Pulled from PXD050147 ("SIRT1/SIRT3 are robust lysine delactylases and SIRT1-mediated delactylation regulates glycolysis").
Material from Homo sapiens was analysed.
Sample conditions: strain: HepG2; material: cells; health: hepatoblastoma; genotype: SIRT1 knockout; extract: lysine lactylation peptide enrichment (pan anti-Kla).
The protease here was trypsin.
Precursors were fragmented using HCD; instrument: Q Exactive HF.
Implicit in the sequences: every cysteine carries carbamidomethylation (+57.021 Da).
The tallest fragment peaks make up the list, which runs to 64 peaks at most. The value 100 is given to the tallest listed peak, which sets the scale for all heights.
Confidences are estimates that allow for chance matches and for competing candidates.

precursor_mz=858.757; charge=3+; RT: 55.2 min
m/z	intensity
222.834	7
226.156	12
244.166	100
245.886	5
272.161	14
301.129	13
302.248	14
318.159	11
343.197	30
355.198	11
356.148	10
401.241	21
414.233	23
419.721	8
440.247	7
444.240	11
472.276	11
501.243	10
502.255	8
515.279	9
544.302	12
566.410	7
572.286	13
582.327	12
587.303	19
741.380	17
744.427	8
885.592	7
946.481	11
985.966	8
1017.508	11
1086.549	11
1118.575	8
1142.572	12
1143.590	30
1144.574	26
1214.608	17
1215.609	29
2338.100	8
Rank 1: TK[Lactyl]VADPGPASTGSNTTASDSLGGSVPK 35%
Neutral mass: 2573.249 Da
Matched peaks:
222.834	7	?
226.156	12	y(2)-H2O
244.166	100	y(2)
245.886	5	?
272.161	14	?
301.129	13	?
302.248	14	?
318.159	11	?
343.197	30	?
355.198	11	?
356.148	10	?
401.241	21	b(3)
414.233	23	?
419.721	8	b(8)++
440.247	7	?
444.240	11	?
472.276	11	b(4)
501.243	10	?
502.255	8	?
515.279	9	?
544.302	12	y(6)
566.410	7	?
572.286	13	?
582.327	12	?
587.303	19	b(5)
741.380	17	b(7)
744.427	8	y(8)
885.592	7	?
946.481	11	y(10)
985.966	8	y(22)-NH3++
1017.508	11	y(11)
1086.549	11	?
1118.575	8	y(12)
1142.572	12	?
1143.590	30	?
1144.574	26	?
1214.608	17	?
1215.609	29	?
2338.100	8	?